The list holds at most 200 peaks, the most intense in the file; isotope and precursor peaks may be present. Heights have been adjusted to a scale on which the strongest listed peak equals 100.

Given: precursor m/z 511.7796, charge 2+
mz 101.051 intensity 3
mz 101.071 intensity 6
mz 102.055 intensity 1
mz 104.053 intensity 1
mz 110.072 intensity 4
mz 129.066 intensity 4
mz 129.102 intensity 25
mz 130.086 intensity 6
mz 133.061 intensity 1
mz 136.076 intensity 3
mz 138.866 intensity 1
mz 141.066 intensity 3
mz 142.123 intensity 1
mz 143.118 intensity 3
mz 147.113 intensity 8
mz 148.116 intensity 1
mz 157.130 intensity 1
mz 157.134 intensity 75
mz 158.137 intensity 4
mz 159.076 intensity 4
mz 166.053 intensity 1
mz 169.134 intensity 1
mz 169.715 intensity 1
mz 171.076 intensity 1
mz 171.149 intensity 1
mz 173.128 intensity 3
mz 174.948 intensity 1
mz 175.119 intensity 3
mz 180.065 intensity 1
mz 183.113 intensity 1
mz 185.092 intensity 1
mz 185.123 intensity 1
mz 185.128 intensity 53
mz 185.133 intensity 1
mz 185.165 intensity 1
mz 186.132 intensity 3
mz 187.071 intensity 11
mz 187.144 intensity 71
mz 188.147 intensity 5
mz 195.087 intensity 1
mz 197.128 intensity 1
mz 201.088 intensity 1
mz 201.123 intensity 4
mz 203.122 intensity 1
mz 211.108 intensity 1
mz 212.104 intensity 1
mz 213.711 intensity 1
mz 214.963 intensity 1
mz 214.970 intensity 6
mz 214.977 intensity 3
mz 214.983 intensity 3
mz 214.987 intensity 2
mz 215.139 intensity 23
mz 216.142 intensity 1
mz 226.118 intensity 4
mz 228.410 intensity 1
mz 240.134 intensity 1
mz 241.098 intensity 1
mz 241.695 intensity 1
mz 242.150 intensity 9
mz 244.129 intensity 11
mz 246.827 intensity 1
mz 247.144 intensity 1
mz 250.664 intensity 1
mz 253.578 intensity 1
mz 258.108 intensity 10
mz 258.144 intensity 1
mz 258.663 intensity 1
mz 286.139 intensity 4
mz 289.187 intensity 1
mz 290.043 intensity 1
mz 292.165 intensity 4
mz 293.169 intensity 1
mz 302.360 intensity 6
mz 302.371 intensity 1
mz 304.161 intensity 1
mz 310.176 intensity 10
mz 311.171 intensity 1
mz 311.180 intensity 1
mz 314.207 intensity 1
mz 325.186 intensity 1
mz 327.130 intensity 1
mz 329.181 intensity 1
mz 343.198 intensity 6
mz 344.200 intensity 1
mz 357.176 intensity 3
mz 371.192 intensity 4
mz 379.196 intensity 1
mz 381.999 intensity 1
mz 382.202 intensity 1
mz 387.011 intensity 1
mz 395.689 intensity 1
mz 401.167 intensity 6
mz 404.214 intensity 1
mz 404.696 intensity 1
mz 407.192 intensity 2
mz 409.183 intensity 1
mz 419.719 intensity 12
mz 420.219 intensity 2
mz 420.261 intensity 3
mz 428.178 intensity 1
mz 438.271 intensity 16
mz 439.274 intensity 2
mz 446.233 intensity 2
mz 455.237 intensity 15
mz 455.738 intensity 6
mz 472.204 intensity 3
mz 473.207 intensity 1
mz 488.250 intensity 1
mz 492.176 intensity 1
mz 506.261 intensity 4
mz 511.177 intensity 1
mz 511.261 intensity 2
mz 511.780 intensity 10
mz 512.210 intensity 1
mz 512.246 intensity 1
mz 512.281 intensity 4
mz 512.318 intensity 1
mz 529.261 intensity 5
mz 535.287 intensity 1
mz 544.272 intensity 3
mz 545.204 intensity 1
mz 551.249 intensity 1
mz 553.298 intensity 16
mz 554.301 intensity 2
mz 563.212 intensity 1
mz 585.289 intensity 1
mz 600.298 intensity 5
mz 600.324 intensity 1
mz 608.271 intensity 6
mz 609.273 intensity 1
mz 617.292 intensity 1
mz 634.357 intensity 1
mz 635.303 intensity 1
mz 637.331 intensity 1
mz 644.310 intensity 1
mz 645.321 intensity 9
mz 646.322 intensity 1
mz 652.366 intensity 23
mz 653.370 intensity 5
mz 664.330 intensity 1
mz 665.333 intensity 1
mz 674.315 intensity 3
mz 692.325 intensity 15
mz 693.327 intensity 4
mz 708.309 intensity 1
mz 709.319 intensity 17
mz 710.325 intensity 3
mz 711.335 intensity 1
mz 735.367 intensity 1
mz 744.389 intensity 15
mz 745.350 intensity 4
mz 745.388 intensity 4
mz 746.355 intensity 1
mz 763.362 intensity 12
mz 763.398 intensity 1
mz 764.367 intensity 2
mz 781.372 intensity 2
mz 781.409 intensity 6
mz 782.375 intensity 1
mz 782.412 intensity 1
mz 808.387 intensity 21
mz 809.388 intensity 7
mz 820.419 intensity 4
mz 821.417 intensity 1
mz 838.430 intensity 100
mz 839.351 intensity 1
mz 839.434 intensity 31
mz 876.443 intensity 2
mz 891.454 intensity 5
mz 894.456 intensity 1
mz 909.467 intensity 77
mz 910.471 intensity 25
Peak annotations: 147.113 (y1); 310.176 (y2); 438.271 (y3); 553.298 (y4); 652.366 (y5); 781.409 (y6); 838.430 (y7); 419.719 (y7²⁺); 909.467 (y8); 455.237 (y8²⁺); 185.128 (b2); 242.150 (b3); 371.192 (b4); 585.289 (b6); 876.443 (b8); 129.102 (y1-H2O); 130.086 (y1-NH3); 292.165 (y2-H2O); 420.261 (y3-H2O); 535.287 (y4-H2O); 634.357 (y5-H2O); 763.398 (y6-H2O); 382.202 (y6-H2O²⁺); 820.419 (y7-H2O); 891.454 (y8-H2O); 446.233 (y8-H2O²⁺); 157.134 (a2); 343.198 (a4); 511.780 (precursor²⁺); 101.071 (int. AG-CO); 129.066 (int. AG); 159.076 (int. GE-CO); 187.071 (int. GE); 244.129 (int. DK); 258.108 (int. AGE); 286.139 (int. GEV); 357.176 (int. AGEV); 401.167 (int. GEVD); 407.192 (int. DKY); 506.261 (int. VDKY); 102.055 (imm(E)); 136.076 (imm(Y)); 148.116 (y1 M+1); 158.137 (a2 M+1); 186.132 (b2 M+1); 293.169 (y2-H2O M+1); 311.180 (y2 M+1); 344.200 (a4 M+1); 420.219 (y7²⁺ M+1); 439.274 (y3 M+1); 455.738 (y8²⁺ M+1); 512.281 (precursor²⁺ M+1); 554.301 (y4 M+1); 653.370 (y5 M+1); 782.412 (y6 M+1); 821.417 (y7-H2O M+1); 839.434 (y7 M+1); 910.471 (y8 M+1)
Top candidate: IAGEVDKYK [99%]
Mods: none
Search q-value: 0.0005
Residues the ladder does not order: none

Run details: Biological source: Legionella pneumophila. Cleaved with trypsin. These are HCD spectra acquired on Q Exactive.